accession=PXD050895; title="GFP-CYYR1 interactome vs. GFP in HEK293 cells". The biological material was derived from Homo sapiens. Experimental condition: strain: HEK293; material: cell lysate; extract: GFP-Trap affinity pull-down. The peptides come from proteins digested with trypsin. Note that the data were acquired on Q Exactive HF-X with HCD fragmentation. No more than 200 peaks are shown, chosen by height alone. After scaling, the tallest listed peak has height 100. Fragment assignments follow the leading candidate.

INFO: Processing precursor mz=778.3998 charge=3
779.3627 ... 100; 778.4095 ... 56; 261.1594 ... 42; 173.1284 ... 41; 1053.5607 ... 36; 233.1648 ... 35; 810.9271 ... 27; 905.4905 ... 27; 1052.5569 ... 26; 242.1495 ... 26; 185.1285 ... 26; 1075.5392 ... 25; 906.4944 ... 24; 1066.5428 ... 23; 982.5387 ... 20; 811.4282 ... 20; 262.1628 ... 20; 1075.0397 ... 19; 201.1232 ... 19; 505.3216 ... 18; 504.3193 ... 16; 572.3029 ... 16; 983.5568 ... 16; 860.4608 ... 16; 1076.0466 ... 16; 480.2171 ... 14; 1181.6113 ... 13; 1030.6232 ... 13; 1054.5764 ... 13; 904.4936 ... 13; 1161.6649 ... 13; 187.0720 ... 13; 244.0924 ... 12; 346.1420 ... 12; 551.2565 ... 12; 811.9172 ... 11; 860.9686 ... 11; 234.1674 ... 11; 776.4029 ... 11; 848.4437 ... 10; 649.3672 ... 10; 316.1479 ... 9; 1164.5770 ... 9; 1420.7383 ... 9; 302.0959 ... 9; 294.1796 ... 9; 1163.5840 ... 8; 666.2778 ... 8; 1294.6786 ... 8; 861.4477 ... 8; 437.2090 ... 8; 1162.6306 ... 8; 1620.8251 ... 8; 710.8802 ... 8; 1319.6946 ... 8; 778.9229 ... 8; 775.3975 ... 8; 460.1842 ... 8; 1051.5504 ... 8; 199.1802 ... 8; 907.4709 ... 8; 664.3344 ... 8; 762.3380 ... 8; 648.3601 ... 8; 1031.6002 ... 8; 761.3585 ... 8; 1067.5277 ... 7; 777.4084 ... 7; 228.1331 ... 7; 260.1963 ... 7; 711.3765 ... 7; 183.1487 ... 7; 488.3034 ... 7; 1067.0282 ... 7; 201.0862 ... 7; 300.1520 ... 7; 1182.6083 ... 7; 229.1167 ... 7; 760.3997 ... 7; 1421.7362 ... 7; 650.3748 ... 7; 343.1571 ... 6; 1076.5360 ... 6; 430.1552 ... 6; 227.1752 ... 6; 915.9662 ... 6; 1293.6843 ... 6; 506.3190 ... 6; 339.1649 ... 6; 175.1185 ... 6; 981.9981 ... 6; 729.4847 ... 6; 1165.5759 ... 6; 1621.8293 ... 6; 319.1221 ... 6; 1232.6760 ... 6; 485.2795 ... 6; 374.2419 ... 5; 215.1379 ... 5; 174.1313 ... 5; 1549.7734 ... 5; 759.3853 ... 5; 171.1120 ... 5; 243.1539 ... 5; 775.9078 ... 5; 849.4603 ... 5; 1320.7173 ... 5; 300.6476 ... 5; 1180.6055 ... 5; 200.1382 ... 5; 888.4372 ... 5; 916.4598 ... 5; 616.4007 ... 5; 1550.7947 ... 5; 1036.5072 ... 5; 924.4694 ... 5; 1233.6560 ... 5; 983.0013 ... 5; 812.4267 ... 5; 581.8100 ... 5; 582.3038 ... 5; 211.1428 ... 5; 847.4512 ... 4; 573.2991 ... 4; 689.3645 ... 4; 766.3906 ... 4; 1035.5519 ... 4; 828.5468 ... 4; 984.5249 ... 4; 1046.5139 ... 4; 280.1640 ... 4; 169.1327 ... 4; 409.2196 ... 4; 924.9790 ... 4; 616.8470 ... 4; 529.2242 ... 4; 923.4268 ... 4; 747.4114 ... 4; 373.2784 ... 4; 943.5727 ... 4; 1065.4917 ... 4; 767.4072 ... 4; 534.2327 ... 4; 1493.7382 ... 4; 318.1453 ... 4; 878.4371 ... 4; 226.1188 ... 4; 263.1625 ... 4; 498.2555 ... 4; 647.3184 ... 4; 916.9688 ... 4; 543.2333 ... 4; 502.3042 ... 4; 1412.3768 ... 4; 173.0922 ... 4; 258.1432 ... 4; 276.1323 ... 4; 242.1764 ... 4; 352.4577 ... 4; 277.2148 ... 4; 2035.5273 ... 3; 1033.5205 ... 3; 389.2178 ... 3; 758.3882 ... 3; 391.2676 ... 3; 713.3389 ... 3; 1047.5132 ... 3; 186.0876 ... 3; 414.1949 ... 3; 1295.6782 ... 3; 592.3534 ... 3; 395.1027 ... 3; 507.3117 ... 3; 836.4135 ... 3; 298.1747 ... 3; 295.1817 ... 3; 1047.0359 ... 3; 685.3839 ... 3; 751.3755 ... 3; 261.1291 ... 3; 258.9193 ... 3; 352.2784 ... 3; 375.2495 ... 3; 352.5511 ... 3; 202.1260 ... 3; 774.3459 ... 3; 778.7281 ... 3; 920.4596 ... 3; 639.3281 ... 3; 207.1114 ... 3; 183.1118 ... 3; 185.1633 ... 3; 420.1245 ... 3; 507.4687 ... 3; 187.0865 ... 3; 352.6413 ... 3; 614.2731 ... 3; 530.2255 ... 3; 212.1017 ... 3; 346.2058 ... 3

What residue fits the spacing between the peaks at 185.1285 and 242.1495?
The step is 57.0210; glycine (G) has residue mass 57.0215 and matches it.

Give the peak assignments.
185.13 -> b2, 242.15 -> b3, 243.15 -> b3+i, 260.20 -> y2, 300.15 -> internal LGE, 302.10 -> internal GED, 343.16 -> internal DQV, 373.28 -> y3, 414.19 -> internal DQVA, 430.16 -> internal GEDQ, 488.30 -> y4, 614.27 -> b6, 616.40 -> y5, 616.85 -> y11(2+), 710.88 -> y13(2+), 711.38 -> y13(2+)+i, 713.34 -> b7, 729.48 -> y6, 766.39 -> y14-H2O(2+), 775.40 -> y14(2+), 810.93 -> y15(2+), 811.43 -> y15(2+)+i, 828.55 -> y7, 860.46 -> y16(2+), 860.97 -> y16(2+)+i, 915.97 -> y17-NH3(2+), 916.46 -> y17-NH3(2+)+i, 916.97 -> y17-NH3(2+)+2i, 943.57 -> y8, 982.00 -> y18(2+), 1030.62 -> y9, 1046.51 -> y19(2+), 1066.54 -> y20-NH3(2+), 1075.04 -> y20(2+), 1075.54 -> y20(2+)+i, 1076.05 -> y20(2+)+2i, 1161.66 -> y10, 1232.68 -> y11, 1319.69 -> y12, 1620.83 -> y15, 1621.83 -> y15+i

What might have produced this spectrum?
1. ALGEDQVAETSAMSDVLKDILK, 99%

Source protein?
C2 domain-containing protein 2 (C2CD2, Q9Y426), residues 196 to 217.

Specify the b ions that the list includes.
b2, b3, b6 and b7.

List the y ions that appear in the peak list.
y2, y3, y4, y5, y6, y7, y8, y9, y10, y11, y12, y13, y14, y15, y16, y18, y19 and y20.

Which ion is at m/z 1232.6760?
m/z: 1232.6760 | Ion: y11 | Description: the last 11 residues (AMSDVLKDILK), charge 1+